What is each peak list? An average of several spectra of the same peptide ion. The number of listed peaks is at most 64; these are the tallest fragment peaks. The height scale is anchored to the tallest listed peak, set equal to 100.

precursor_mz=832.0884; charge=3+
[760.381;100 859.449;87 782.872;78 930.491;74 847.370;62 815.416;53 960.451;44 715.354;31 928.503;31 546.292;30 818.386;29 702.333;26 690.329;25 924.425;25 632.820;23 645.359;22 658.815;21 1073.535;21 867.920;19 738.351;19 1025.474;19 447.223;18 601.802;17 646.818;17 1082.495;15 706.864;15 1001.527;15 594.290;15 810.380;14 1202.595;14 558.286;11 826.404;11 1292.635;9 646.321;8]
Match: DMLQHLWTGPISNAAVDVVQGSR
Estimated confidence: confident
Modifications: none; Elemental formula: C108H172N32O34S; Explained intensity: 66%; Cleavages seen: 13 of 22; Stretches of unproven order: D1-L6, P10-I11, Q20-R23
Identified fragments:
| m/z | ion |
|---|---|
| 447.223 | y4 |
| 546.292 | y5 |
| 558.286 | y11^2 |
| 601.802 | y12^2 |
| 645.359 | y6 |
| 646.818 | b11^2 |
| 690.329 | b12^2 |
| 706.864 | y14^2 |
| 738.351 | b6 |
| 760.381 | y7 |
| 782.872 | b14^2 |
| 818.386 | b15^2 |
| 826.404 | parent-17^3 |
| 859.449 | y8 |
| 867.920 | b16^2 |
| 924.425 | b7 |
| 930.491 | y9 |
| 1001.527 | y10 |
| 1025.474 | b8 |
| 1082.495 | b9 |
| 1202.595 | y12 |
| 1292.635 | b11 |

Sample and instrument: Organism: Zea mays. Fragmentation used: CID.